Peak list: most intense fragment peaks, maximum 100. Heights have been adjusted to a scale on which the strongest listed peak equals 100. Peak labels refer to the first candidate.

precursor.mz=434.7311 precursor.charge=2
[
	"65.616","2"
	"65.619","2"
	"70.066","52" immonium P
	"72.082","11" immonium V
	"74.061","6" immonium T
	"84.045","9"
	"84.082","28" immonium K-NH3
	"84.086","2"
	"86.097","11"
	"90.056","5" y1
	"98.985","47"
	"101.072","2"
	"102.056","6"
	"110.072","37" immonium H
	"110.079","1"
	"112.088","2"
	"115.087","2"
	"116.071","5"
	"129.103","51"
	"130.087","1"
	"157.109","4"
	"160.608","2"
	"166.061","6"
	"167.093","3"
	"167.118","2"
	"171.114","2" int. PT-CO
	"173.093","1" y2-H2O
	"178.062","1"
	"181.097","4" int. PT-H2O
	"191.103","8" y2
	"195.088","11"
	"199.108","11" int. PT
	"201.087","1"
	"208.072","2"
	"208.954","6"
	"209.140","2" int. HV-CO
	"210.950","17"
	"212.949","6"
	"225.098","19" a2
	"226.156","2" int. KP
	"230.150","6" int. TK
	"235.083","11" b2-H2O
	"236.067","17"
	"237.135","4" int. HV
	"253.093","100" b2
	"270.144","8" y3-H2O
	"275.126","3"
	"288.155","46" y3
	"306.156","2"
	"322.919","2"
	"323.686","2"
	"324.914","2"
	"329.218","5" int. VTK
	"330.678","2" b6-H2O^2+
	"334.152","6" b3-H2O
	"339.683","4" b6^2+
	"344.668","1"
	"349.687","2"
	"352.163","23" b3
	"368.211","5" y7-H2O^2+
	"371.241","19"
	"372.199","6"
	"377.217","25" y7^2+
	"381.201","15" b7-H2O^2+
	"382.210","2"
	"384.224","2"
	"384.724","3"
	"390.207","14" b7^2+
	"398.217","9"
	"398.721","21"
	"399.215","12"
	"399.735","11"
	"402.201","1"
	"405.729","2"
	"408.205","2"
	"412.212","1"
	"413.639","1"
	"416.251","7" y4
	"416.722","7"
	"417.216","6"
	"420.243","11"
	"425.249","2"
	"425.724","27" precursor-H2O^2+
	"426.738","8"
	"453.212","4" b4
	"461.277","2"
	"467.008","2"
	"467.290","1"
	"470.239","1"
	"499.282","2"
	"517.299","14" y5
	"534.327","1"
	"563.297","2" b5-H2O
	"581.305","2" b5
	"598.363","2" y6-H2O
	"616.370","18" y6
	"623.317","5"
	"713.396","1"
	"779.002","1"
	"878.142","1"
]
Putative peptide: DHVTKPTA, probability 0.99
PTMs: none | Chemical formula: C37H61N11O13 | Error: +3.0 ppm | Backbone bonds with an ion: 7 of 7 | Neutral mass: 867.448 Da | Order not fixed by the main ion series: none

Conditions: Origin (species): Homo sapiens. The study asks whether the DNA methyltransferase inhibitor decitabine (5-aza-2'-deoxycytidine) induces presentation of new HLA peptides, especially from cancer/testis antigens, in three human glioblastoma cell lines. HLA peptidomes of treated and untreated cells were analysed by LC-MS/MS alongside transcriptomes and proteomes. Sample details: material: glioblastoma cell line cells. Peptide fragmentation: HCD.